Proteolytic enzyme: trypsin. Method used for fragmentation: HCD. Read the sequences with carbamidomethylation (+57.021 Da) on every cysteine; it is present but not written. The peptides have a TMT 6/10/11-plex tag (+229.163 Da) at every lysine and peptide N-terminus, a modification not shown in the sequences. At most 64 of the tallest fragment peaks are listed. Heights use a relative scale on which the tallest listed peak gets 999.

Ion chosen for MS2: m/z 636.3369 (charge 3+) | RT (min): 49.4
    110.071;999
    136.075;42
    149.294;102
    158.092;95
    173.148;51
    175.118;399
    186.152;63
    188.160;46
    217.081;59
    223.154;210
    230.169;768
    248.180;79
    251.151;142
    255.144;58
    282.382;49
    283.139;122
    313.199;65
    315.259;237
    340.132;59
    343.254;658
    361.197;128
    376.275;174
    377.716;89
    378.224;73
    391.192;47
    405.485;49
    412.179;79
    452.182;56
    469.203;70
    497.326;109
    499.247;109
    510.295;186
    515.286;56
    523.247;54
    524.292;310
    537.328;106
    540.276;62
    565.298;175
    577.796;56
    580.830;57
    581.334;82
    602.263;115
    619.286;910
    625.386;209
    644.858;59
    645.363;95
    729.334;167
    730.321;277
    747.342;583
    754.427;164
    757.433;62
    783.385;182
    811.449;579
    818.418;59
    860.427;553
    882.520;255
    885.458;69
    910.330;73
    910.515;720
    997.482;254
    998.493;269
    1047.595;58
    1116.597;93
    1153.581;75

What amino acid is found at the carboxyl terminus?
R (arginine).

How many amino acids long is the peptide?
15 residues.

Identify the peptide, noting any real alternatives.
LPGQEGVHIQPMSER
Reliability: 99%
Alternatives: none in contention

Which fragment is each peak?
imm(H) at 110.071, y5 at 619.286, whole tag at 230.169, b7 at 910.515, b1 at 343.254, y6 at 747.342, b6 at 811.449, y7 at 860.427, y1 at 175.118, b8(2+) at 524.292, y6-NH3 at 730.321, y8 iso1 at 998.493, a7 at 882.520, y8 at 997.482, a1 at 315.259, HI-CO internal at 223.154, b4 at 625.386, y6-H2O at 729.334, b5 at 754.427, HI internal at 251.151, PGQ internal at 283.139, y5-NH3 at 602.263, y8(2+) at 499.247, b3 at 497.326, y1-NH3 at 158.092, PGQE internal at 412.179, y10 at 1153.581, PGQEG internal at 469.203, b10(2+) at 644.858, SE internal at 217.081, b9(2+) at 580.830, b8-H2O(2+) at 515.286, y3 at 391.192

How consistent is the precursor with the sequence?
-2.4 ppm, based on a calculated m/z of 636.3384.

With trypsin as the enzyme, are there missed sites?
No missed cleavages.